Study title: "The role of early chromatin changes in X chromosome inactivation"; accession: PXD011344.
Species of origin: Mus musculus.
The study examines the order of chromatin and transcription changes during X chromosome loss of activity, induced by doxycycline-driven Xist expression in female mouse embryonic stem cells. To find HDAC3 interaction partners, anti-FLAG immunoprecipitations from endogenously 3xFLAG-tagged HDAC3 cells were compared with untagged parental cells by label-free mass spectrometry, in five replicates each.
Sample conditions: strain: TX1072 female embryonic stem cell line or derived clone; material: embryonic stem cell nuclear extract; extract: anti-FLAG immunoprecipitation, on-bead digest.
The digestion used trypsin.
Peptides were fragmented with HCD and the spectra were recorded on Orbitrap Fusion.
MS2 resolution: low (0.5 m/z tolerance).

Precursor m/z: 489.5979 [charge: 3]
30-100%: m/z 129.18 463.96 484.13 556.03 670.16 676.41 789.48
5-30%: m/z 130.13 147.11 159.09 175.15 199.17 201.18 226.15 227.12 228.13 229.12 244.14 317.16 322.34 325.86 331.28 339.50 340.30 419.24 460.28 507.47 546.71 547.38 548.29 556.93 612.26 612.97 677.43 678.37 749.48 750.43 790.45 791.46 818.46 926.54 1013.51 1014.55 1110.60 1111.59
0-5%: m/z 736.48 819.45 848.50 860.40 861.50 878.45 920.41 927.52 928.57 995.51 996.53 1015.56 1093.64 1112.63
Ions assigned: 175.15 (y(1) +R) | 419.24 (y(3) +ML) | 548.29 (y(4) +E) | 676.41 (y(5) +Q) | 789.48 (y(6) +I) | 926.54 (y(7) +H) | 463.96 (y(7)²⁺) | 1013.51 (y(8) +S) | 507.47 (y(8)²⁺) | 1110.60 (y(9) +P) | 556.03 (y(9)²⁺) | 612.26 (y(10)²⁺ +L) | 670.16 (y(11)²⁺ +D) | 244.14 (b(2) +KD) | 339.50 (b(6)²⁺) | 791.46 (b(7) +I) | 460.28 (b(8)²⁺ +Q) | 1093.64 (y(9)-NH3) | 226.15 (b(2)-H2O) | 227.12 (b(2)-NH3 or b(6)³⁺) | 677.43 (y(5) M+1) | 790.45 (y(6) M+1) | 927.52 (y(7) M+1) | 1014.55 (y(8) M+1) | 1111.59 (y(9) M+1)
Call: KDLPSHIQEMLR, 99%
PTMs: none
Molecular formula: C63H107N19O19S
Error: +0.5 ppm
Matched intensity: 59%
Backbone bonds with an ion: 10 of 11
Taxon: Mus musculus
Observed mass: 1465.772 Da
Order not fixed by the main ion series: M10-L11